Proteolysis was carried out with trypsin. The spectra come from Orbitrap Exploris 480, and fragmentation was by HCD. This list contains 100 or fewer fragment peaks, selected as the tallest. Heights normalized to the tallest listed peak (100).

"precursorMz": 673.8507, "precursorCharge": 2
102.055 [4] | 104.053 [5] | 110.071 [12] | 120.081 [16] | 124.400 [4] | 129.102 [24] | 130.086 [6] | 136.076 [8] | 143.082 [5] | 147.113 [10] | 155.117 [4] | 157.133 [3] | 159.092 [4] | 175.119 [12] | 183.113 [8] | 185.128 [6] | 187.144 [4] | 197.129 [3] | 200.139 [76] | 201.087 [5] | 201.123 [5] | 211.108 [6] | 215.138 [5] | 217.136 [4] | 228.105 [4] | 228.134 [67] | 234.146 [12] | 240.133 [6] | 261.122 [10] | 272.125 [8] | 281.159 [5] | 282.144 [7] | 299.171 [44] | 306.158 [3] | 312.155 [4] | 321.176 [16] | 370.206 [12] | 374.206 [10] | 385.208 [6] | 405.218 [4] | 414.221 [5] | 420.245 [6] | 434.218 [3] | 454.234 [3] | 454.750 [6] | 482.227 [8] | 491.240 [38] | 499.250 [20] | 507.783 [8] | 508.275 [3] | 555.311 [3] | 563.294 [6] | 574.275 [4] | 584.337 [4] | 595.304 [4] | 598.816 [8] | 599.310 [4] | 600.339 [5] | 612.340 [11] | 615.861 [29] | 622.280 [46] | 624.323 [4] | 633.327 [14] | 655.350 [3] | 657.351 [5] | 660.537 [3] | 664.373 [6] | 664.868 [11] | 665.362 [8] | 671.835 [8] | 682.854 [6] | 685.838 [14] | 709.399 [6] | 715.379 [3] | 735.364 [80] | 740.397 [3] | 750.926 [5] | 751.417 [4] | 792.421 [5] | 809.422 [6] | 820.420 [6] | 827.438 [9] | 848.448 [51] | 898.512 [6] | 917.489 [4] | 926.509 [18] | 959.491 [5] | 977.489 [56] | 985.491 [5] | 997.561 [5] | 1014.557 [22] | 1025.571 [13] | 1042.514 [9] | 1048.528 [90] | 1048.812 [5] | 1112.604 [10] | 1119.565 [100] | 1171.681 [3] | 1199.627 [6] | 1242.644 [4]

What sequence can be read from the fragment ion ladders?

Precursor record: m/z 673.8507 | charge 2+ | neutral mass 1345.687 Da.

y-ion series, C-terminus onward, starting at 19.018 (water plus a proton):
y1 175.119: +156.101 = R
y2 306.158: +131.039 = M
y3 434.218: +128.060 = Q
y4 491.240: +57.022 = G
y5 622.280: +131.040 = M
y6 735.364: +113.084 = L/I
y7 848.448: +113.084 = L/I
y8 977.489: +129.041 = E
y9 1048.528: +71.039 = A
y10 1119.565: +71.037 = A
From the last y ion to the whole peptide (MH+): 227.13 = a gap that could be A + R, or L/I + N, or Q + V

b-ion ladder, read starting at the N-terminus, from a single proton (1.007):
b2 228.134: +227.127 = a gap that could be A + R, or L/I + N, or Q + V
b3 299.171: +71.037 = A
b4 370.206: +71.035 = A
b5 499.250: +129.044 = E
b6 612.340: +113.090 = L/I

From these steps alone: <gap 227.127>AAELLMGQMR. Read L as L or I.

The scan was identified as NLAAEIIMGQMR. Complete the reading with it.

NL weighs 227.127, for the gap of 227.127.
Its calculated mass is 1345.685 Da, and the precursor gives 1345.687.

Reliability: 0.99
Fragment matches:
ion	m/z
y1 +R	175.119
y2 +M	306.158
y3 +Q	434.218
y4 +G	491.240
y5 +M	622.280
y6 +I	735.364
y7 +I	848.448
y8 +E	977.489
y9 +A	1048.528
y10 +A	1119.565
b2 +NL	228.134
b3 +A	299.171
b4 +A	370.206
b5 +E	499.250
b6 +I	612.340
b2-NH3	211.108
b3-H2O	281.159
b3-NH3	282.144
b5-NH3	482.227
b6-NH3	595.304
a2	200.139
a6	584.337
internal AA	143.082
internal LA-CO	157.133
internal LA	185.128
internal AE	201.087
internal AAE	272.125
internal LAAE	385.208
immonium E	102.055
immonium M	104.053